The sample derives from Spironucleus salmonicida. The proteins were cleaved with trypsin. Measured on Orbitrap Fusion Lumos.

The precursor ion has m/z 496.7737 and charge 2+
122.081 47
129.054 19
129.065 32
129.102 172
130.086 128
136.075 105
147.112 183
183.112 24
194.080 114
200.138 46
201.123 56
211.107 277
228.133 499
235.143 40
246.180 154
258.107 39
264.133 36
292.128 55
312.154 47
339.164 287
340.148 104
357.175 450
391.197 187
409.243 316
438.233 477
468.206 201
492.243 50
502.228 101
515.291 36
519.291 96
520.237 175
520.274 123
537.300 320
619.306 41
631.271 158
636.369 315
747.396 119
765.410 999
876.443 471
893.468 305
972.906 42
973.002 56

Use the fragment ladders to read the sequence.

The uncharged mass of the precursor at m/z 496.7737 (2+) is 991.533 Da.

y-ion series, C-terminus onward, starting at 19.018 (water plus a proton):
y1 147.112: +128.094 = K
y2 246.180: +99.068 = V
y3 409.243: +163.063 = Y
y4 537.300: +128.057 = Q
y5 636.369: +99.069 = V
y6 765.410: +129.041 = E
y7 893.468: +128.058 = Q
Mass difference, last y ion to MH+: 99.07 = V

Reading from the N-terminal end, the b series starts at a proton (1.007):
b2 228.133: +227.126 = possibly A + R, or L/I + N, or Q + V
b3 357.175: +129.042 = E

The peptide that matches is VQEVQYVK, with a calculated mass of 991.534 Da.

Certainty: near certain, 99%
Marked peaks: 147.112 -> y1+ +K; 246.180 -> y2+ +V; 409.243 -> y3+ +Y; 537.300 -> y4+ +Q; 636.369 -> y5+ +V; 765.410 -> y6+ +E; 893.468 -> y7+ +Q; 228.133 -> b2+ +VQ; 357.175 -> b3+ +E; 129.102 -> y1-H2O+; 130.086 -> y1-NH3+; 519.291 -> y4-H2O+; 520.274 -> y4-NH3+; 747.396 -> y6-H2O+; 876.443 -> y7-NH3+; 211.107 -> b2-NH3+; 339.164 -> b3-H2O+; 340.148 -> b3-NH3+; 438.233 -> b4-H2O+; 200.138 -> a2+; 258.107 -> QE internal; 264.133 -> QY-CO internal; 292.128 -> QY internal; 391.197 -> VQY internal; 520.237 -> EVQY internal; 136.075 -> immonium Y